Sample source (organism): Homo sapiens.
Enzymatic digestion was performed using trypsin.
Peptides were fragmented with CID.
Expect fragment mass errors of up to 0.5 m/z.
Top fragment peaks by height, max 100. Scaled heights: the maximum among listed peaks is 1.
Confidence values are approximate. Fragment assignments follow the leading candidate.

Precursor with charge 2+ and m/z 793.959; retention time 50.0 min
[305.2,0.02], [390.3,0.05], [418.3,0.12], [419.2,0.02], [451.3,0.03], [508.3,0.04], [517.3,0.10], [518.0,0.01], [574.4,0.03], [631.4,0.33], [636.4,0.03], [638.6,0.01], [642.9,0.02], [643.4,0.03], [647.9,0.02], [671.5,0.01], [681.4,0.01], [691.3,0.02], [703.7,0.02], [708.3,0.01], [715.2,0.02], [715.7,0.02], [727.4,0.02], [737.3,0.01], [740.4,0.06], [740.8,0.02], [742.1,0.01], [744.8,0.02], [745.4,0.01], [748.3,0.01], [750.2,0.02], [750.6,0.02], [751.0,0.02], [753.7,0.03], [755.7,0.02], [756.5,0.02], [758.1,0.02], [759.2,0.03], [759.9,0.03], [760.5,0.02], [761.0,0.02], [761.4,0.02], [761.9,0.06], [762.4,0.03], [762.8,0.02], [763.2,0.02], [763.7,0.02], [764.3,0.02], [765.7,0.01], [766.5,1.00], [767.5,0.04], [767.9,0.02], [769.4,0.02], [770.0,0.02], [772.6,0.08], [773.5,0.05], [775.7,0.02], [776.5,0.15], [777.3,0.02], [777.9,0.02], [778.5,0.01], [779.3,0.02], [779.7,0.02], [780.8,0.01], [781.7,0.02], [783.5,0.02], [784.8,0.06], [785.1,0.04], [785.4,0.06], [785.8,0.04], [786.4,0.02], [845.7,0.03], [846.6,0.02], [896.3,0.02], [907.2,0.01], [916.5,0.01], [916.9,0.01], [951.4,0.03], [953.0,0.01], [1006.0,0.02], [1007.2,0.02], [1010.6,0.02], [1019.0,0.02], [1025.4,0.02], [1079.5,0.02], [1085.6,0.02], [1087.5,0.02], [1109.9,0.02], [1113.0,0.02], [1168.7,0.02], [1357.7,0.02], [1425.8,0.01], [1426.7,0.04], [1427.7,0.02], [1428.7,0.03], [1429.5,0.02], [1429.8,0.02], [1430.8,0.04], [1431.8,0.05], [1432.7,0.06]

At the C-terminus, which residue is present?
Lysine [K].

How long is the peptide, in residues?
Peptide length = 10 residues.

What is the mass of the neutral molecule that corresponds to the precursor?
Computed: 1585.903 Da. Method: (m/z − 1.00728) × 2.

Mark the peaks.
y1 +K[+304.2071] = 451.3, y2 +G = 508.3, y3 +Q = 636.4, y4 +F = 783.5, y7 +GGL = 1010.6, y9 +GT = 1168.7, b7 = 951.4, y4-NH3 = 766.5, a6 = 776.5, p-H2O^2+ = 785.1, y4-NH3 iso1 = 767.5

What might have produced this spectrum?
[+304.2071]-NGTGGLFQGK[+304.2071]
Confidence: 0.99
Could also be: none found

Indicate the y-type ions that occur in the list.
y1, y2, y3, y4, y7 and y9.

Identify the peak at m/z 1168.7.
Identity of m/z 1168.7: y9 - the last 9 residues (GTGGLFQGK), charge 1+.

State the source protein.
Targeting protein for Xklp2 (TPX2, Q9ULW0), residues 49 to 58.